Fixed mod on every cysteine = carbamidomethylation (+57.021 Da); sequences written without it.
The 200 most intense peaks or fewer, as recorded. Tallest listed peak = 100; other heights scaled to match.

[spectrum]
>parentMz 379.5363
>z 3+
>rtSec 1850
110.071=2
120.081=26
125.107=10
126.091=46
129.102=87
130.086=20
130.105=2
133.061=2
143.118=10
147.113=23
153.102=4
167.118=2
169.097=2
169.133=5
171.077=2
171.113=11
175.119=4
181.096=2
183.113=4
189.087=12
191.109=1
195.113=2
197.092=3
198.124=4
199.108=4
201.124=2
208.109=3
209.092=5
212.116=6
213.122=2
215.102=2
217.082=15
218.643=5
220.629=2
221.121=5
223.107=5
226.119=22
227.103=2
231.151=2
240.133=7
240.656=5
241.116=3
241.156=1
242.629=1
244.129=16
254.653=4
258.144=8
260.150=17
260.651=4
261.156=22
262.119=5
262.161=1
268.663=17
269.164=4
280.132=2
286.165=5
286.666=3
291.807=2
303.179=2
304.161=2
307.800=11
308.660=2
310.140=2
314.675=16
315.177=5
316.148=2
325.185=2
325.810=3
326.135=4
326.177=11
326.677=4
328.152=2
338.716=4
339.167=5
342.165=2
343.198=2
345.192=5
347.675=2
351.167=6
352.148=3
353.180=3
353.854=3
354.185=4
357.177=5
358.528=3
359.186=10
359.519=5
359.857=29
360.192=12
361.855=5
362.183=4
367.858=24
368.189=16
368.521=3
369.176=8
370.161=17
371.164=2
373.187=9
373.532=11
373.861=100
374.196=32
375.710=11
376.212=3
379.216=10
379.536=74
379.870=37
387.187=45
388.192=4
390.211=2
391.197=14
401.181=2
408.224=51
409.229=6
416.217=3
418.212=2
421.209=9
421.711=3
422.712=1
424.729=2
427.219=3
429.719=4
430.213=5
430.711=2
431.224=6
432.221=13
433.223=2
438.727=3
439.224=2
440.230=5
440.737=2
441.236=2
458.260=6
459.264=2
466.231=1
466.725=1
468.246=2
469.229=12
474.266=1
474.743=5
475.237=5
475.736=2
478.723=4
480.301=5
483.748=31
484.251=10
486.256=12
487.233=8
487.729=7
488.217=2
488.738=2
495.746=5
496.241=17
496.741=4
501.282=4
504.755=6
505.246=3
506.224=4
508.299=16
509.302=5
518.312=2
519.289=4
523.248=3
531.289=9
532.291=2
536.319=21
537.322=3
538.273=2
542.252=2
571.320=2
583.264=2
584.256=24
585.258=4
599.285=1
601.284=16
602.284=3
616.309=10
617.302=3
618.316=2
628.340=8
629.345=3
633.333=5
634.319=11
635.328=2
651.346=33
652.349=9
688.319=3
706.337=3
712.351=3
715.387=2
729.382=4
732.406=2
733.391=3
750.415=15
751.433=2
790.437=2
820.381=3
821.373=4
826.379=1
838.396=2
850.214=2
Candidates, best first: {"[Acetyl]-KSEVDKFNK": 0.99}
PTMs: acetylation on the N-terminus | Calculated monoisotopic mass: 1135.5873 Da | Share of listed intensity explained: 63% | Backbone bonds with an ion: 8 of 8 | Protein's organism: Homo sapiens
Labelled peaks: 147.113 (y1 +K), 261.156 (y2 +N), 408.224 (y3 +F), 536.319 (y4 +K), 268.663 (y4++), 651.346 (y5 +D), 326.177 (y5++), 750.415 (y6 +V), 375.710 (y6++), 440.230 (y7++ +E), 483.748 (y8++ +S), 171.113 (b1 +[Acetyl]-K), 258.144 (b2 +S), 387.187 (b3 +E), 486.256 (b4 +V), 601.284 (b5 +D), 729.382 (b6 +K), 438.727 (b7++ +F), 495.746 (b8++ +N), 129.102 (y1-H2O), 130.086 (y1-NH3), 244.129 (y2-NH3), 390.211 (y3-H2O), 391.197 (y3-NH3), 518.312 (y4-H2O), 519.289 (y4-NH3), 260.150 (y4-NH3++), 633.333 (y5-H2O), 634.319 (y5-NH3), 732.406 (y6-H2O), 733.391 (y6-NH3), 431.224 (y7-H2O++), 474.743 (y8-H2O++), 475.237 (y8-NH3++), 240.133 (b2-H2O), 241.116 (b2-NH3), 369.176 (b3-H2O), 370.161 (b3-NH3), 468.246 (b4-H2O), 469.229 (b4-NH3), 584.256 (b5-NH3), 712.351 (b6-NH3), 429.719 (b7-H2O++), 430.213 (b7-NH3++), 487.233 (b8-NH3++), 143.118 (a1), 458.260 (a4), 373.532 (p-H2O+++), 373.861 (p-NH3+++), 379.536 (p+++), 189.087 (SE-CO internal), 215.102 (VD internal), 217.082 (SE internal), 262.119 (FN internal), 316.148 (SEV internal), 343.198 (VDK internal), 120.081 (immonium F), 130.105 (y1-H2O isotope), 260.651 (y4-NH3++ isotope), 262.161 (y2 isotope), 269.164 (y4++ isotope), 326.677 (y5++ isotope), 371.164 (b3-NH3 isotope), 374.196 (p-NH3+++ isotope), 376.212 (y6++ isotope), 379.870 (p+++ isotope), 388.192 (b3 isotope), 409.229 (y3 isotope), 430.711 (b7-NH3++ isotope), 459.264 (a4 isotope), 475.736 (y8-NH3++ isotope), 484.251 (y8++ isotope), 537.322 (y4 isotope), 585.258 (b5-NH3 isotope), 602.284 (b5 isotope), 635.328 (y5-NH3 isotope), 652.349 (y5 isotope)

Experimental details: Sample source (organism): Homo sapiens. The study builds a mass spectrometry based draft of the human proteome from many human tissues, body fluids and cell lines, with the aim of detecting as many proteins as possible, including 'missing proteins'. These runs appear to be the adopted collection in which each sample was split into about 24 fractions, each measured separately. Protease: trypsin. Ions fragmented via HCD.